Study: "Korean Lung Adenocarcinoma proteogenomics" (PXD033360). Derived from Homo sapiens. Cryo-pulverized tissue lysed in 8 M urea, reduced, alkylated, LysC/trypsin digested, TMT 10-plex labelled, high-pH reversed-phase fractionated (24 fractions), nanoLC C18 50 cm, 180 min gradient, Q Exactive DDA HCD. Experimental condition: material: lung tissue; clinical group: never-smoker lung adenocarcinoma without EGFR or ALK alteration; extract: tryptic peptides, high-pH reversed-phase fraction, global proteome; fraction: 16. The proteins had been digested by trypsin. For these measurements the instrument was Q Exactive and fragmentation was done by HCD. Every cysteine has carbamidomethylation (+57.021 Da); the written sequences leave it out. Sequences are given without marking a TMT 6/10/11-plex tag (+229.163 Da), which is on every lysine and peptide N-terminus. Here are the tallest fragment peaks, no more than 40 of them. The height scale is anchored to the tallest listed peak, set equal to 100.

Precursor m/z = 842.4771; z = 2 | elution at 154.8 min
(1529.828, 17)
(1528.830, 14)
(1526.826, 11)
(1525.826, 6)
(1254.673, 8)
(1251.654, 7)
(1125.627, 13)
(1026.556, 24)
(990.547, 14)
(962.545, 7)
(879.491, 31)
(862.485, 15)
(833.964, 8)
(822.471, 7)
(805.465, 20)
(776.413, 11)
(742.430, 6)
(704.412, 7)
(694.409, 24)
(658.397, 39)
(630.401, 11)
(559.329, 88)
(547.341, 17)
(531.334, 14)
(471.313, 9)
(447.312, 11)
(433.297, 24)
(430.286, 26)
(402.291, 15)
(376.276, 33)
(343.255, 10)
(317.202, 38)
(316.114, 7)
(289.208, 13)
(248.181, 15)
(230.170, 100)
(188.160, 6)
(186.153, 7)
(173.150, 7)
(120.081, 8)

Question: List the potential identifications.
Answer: SIEVFGQFNGK, probability 99%

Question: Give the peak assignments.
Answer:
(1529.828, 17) none
(1528.830, 14) none
(1526.826, 11) none
(1525.826, 6) none
(1254.673, 8) y9
(1251.654, 7) b9
(1125.627, 13) y8
(1026.556, 24) y7
(990.547, 14) b7
(962.545, 7) a7
(879.491, 31) y6
(862.485, 15) b6
(833.964, 8) precursor-NH3++
(822.471, 7) y5
(805.465, 20) b5
(776.413, 11) none
(742.430, 6) none
(704.412, 7) none
(694.409, 24) y4
(658.397, 39) b4
(630.401, 11) a4
(559.329, 88) b3
(547.341, 17) y3
(531.334, 14) a3
(471.313, 9) none
(447.312, 11) none
(433.297, 24) y2
(430.286, 26) b2
(402.291, 15) a2
(376.276, 33) y1
(343.255, 10) none
(317.202, 38) b1
(316.114, 7) none
(289.208, 13) a1
(248.181, 15) none
(230.170, 100) whole tag
(188.160, 6) none
(186.153, 7) none
(173.150, 7) none
(120.081, 8) imm F

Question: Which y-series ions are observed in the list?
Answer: y1, y2, y3, y4, y5, y6, y7, y8 and y9.

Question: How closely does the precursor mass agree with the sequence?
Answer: theoretical_mz=842.4772; error=-0.1 ppm.

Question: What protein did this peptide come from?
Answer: Complement component C9 (C9, P02748), residues 66 to 76.